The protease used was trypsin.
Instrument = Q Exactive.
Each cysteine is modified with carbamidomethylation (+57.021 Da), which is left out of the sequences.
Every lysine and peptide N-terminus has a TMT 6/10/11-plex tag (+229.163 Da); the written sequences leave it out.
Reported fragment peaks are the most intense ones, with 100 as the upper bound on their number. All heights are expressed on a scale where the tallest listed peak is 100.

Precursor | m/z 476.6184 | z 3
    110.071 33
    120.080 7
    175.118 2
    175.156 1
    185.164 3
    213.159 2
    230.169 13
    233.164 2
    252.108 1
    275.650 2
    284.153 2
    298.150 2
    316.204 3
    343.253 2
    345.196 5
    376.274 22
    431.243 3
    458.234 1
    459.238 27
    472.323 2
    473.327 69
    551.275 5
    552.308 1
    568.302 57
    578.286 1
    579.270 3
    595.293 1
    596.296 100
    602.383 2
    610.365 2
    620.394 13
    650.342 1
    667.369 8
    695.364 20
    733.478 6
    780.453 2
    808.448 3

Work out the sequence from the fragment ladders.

Given a precursor m/z of 476.6184 and a charge of 3+, the neutral mass equals 1426.833 Da.

y ladder from the C-terminus, baseline water + proton = 19.018:
y1 376.274: +357.256 = K(+229.16)
y2 473.327: +97.053 = P
y3 620.394: +147.067 = F
y4 733.478: +113.084 = L/I
What is left from the last y ion to MH+: 694.36 = a gap that this step does not resolve

b series (read from the N-terminus; start 1.007, a proton):
b1 345.196: +344.189 = D with the terminal +229.16
b2 459.238: +114.042 = N
b3 596.296: +137.058 = H
b4 695.364: +99.068 = V
b5 808.448: +113.084 = L/I
MH+ - H2O - last b ion: 601.38 = a gap that this step does not resolve

With a calculated mass of 1426.834 Da, DNHVIFPK is the matched peptide. The mass differences alone cannot distinguish L from I.

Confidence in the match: near certain
Labelled peaks: 596.296 b3; 473.327 y2; 568.302 a3; 110.071 Imm-H; 459.238 b2; 376.274 y1; 695.364 b4; 230.169 tag ion; 620.394 y3; 667.369 a4; 120.080 Imm-F; 733.478 y4; 345.196 b1; 579.270 b3-17; 431.243 a2; 185.164 internal-VI-28; 808.448 b5; 602.383 y3-18; 213.159 internal-VI; 780.453 a5; 578.286 b3-18; 252.108 internal-NH